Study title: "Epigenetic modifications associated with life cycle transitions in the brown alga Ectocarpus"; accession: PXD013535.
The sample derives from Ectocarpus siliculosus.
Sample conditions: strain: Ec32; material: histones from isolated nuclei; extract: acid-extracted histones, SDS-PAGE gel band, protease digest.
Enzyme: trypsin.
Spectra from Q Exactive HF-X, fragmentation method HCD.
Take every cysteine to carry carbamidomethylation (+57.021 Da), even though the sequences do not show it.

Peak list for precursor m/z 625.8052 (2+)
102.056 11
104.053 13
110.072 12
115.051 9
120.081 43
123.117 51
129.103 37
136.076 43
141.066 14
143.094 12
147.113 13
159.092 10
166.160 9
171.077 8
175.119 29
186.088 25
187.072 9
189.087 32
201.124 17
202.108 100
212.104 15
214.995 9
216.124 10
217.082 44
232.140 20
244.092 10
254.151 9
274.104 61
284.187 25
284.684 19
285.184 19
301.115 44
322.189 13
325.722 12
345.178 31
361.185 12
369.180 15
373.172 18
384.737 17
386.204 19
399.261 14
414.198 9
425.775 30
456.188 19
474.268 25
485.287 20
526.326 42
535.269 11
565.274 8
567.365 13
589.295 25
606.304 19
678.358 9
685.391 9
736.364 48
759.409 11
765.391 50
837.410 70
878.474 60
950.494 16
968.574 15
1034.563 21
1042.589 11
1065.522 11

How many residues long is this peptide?
The peptide has 12 residues.

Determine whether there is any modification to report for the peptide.
No, none.

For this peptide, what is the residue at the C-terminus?
Arginine, written R.

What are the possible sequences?
GGADLTFDIEGR (99%)

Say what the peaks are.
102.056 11 imm. E
104.053 13 unassigned
110.072 12 unassigned
115.051 9 b2
120.081 43 imm. F
123.117 51 unassigned
129.103 37 unassigned
136.076 43 unassigned
141.066 14 unassigned
143.094 12 unassigned
147.113 13 unassigned
159.092 10 unassigned
166.160 9 unassigned
171.077 8 unassigned
175.119 29 y1
186.088 25 b3
187.072 9 unassigned
189.087 32 unassigned
201.124 17 unassigned
202.108 100 unassigned
212.104 15 unassigned
214.995 9 unassigned
216.124 10 unassigned
217.082 44 unassigned
232.140 20 y2
244.092 10 internal-GAD
254.151 9 unassigned
274.104 61 unassigned
284.187 25 unassigned
284.684 19 unassigned
285.184 19 unassigned
301.115 44 b4
322.189 13 unassigned
325.722 12 unassigned
345.178 31 unassigned
361.185 12 y3
369.180 15 unassigned
373.172 18 unassigned
384.737 17 unassigned
386.204 19 a5
399.261 14 unassigned
414.198 9 b5
425.775 30 unassigned
456.188 19 unassigned
474.268 25 y4
485.287 20 unassigned
526.326 42 unassigned
535.269 11 unassigned
565.274 8 unassigned
567.365 13 unassigned
589.295 25 y5
606.304 19 unassigned
678.358 9 unassigned
685.391 9 unassigned
736.364 48 y6
759.409 11 unassigned
765.391 50 unassigned
837.410 70 y7
878.474 60 unassigned
950.494 16 y8
968.574 15 unassigned
1034.563 21 unassigned
1042.589 11 unassigned
1065.522 11 y9